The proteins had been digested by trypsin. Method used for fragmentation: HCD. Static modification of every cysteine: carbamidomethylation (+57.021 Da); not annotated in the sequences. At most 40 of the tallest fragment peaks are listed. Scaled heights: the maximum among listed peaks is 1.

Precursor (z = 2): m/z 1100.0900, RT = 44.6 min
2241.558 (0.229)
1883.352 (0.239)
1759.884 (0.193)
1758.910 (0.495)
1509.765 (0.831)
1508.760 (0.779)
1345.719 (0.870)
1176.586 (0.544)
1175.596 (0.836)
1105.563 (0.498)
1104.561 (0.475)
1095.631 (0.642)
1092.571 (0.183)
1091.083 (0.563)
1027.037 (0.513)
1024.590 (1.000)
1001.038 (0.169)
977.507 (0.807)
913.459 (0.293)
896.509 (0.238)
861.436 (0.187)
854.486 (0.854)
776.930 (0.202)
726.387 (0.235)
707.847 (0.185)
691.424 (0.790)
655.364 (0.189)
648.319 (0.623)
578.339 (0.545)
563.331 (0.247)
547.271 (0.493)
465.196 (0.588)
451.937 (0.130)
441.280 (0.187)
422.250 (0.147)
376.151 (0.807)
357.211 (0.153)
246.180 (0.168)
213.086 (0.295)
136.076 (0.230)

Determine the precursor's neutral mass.
2198.165 Da, from (m/z − 1.00728) × 2.

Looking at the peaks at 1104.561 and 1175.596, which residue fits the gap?
Measured gap 71.035 versus residue mass 71.037: a match to alanine (A).

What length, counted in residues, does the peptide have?
22 residues in total.

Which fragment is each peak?
246.180 y2+
547.271 y5+
648.319 y6+
861.436 y8+
1104.561 y11+
1175.596 y12+
1508.760 y15+
1758.910 y17+
441.280 b5+
578.339 b6+
691.424 b7+
854.486 b8+
1024.590 b10+
1095.631 b11+
977.507 b20++
1027.037 b21++
357.211 y3-H2O+
1091.083 parent-H2O++
136.076 imm(Y)
1105.563 y11+ isotope
1509.765 y15+ isotope

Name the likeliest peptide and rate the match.
KAGLAHLYGIAGSVNVTGDEVK, 99%

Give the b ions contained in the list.
b5, b6, b7, b8, b10, b11, b20 and b21.